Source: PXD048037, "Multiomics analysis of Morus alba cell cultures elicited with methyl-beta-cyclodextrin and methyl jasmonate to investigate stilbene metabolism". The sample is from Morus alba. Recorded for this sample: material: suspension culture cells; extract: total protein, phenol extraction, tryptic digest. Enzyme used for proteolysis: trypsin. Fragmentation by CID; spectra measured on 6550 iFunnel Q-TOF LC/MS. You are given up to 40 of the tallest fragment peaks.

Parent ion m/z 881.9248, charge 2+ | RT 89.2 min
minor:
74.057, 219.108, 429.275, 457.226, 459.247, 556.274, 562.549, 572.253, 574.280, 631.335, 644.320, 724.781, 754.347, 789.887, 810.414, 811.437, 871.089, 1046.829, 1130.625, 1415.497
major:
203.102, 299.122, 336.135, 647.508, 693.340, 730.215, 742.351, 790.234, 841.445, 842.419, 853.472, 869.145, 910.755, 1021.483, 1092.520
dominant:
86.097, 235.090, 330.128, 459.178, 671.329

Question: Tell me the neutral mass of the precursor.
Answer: 1761.835 Da, i.e. (m/z − 1.00728) × 2.

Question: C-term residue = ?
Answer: Residue: aspartate (D).

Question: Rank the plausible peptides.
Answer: DDVELVAVNDPFITTD
Assignment confidence: 99%

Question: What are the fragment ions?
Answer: 671.329 = b6 | 86.097 = imm L/I | 235.090 = y2 | 330.128 = b3 | 459.178 = b4 | 336.135 = y3 | 1021.483 = y9 | 203.102 = internal TT | 693.340 = y6 | 841.445 = b8 | 1092.520 = y10 | 742.351 = b7 | 572.253 = b5 | 457.226 = internal DVEL